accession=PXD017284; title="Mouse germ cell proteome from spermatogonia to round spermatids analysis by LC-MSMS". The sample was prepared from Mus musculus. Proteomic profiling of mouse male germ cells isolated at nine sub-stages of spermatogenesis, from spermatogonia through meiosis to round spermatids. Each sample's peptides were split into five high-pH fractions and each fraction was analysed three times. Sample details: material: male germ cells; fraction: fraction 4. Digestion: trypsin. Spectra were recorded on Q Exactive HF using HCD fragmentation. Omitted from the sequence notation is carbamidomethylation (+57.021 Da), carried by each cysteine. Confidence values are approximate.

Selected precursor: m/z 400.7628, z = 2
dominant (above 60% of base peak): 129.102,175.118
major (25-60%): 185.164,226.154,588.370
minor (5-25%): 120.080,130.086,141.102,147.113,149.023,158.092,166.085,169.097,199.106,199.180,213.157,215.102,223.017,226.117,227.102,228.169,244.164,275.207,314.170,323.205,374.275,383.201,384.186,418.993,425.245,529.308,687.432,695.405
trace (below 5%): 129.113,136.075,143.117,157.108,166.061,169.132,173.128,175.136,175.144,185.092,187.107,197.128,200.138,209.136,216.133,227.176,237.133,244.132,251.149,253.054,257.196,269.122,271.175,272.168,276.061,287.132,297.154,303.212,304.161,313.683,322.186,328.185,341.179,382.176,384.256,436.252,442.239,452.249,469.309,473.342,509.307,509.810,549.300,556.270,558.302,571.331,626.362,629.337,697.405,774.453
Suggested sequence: LVDVVKK (high, 98%)
Intensity explained: 36%
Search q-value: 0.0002
Precursor neutral mass: 799.511 Da
Residues whose order the peaks leave open: none
Peak labels:
  129.102 y1-H2O
  130.086 y1-NH3
  147.113 y1
  185.164 a2
  213.157 b2
  257.196 y2-H2O
  275.207 y2
  314.170 internal VDV
  328.185 b3
  374.275 y3
  473.342 y4
  588.370 y5
  687.432 y6